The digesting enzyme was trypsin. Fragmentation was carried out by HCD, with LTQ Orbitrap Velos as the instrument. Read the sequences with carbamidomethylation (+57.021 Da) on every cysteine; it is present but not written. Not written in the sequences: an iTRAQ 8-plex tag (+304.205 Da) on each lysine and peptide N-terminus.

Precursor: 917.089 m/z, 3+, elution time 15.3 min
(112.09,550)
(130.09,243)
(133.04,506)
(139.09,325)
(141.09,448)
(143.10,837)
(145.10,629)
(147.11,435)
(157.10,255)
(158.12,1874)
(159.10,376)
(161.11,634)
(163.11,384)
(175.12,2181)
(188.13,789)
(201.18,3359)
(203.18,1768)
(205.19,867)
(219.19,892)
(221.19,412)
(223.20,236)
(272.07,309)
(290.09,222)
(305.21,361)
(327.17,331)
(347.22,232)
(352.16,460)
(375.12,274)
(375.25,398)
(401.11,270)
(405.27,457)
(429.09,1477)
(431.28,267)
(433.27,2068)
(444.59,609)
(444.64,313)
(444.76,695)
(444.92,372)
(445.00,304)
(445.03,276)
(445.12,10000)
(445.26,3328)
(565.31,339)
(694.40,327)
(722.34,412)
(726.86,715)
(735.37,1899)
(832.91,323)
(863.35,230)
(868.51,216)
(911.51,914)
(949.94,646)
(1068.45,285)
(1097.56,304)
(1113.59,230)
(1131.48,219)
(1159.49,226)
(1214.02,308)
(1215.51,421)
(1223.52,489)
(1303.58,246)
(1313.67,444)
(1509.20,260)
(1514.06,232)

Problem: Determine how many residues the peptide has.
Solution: The peptide is 18 residues long.

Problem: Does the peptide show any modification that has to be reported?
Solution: No, none.

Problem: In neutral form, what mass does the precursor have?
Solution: Mass (neutral) 2748.245 Da, computed as (m/z − 1.00728) × 3.

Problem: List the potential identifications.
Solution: QCEEGCPDRESGEGCSKR (prob. 99%)

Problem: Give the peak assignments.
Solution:
- y1, 175.12
- b1, 433.27
- y10 2+, 735.37
- y5, 911.51
- y10-NH3 2+, 726.86
- y14 2+, 949.94
- imm R-NH3, 112.09
- imm C(cam), 133.04
- a1, 405.27
- y9, 1313.67
- b3, 722.34
- cleaved tag, 305.21
- a2, 565.31
- y12-NH3 2+, 832.91
- y7, 1097.56
- b6, 1068.45

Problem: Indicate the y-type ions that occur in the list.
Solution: y1, y5, y7, y9, y10 and y14.

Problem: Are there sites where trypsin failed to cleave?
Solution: Uncut after R9 and K17; total 2.